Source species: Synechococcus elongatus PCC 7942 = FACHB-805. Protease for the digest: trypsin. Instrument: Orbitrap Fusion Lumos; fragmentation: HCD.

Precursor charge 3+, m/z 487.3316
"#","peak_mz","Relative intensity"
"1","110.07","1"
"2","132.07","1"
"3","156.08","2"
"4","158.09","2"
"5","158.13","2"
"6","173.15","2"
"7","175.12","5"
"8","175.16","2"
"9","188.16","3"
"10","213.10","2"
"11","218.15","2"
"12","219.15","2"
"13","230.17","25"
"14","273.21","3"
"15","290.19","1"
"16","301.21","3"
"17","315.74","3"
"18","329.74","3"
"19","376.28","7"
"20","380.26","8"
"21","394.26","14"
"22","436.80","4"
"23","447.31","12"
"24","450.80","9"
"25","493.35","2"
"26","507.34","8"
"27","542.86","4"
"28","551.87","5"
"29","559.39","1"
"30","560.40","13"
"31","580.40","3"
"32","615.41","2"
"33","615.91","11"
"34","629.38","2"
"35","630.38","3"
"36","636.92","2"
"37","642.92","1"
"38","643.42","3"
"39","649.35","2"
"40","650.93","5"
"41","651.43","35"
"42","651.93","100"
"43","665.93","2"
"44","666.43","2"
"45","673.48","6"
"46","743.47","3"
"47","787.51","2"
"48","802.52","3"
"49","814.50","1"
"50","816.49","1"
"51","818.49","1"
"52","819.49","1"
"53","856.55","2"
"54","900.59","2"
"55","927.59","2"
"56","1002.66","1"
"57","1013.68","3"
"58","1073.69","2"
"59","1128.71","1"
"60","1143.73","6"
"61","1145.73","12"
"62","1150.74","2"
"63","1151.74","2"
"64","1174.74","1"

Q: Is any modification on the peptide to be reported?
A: Yes, the peptide bears a TMT 6/10/11-plex tag on the N-terminus, a TMT 6/10/11-plex tag on K2 and a TMT 6/10/11-plex tag on K7.

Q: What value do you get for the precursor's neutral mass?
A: Subtract 1.00728 from the m/z and multiply the result by 3: 1458.973 Da.

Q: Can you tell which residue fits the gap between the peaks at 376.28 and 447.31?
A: Measured gap 71.03 versus residue mass 71.04: a match to alanine (A).

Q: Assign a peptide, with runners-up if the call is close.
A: [+229.1629]-AK[+229.1629]EILAK[+229.1629]
Posterior probability: 99%

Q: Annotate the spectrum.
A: 230.17 is intact tag, 273.21 is a1, 301.21 is b1, 329.74 is b2++, 376.28 is y1, 394.26 is b3++, 447.31 is y2, 450.80 is b4++, 507.34 is b5++, 542.86 is b6++, 560.40 is y3, 580.40 is y6++, 673.48 is y4, 787.51 is b3, 802.52 is y5, 900.59 is b4, 1013.68 is b5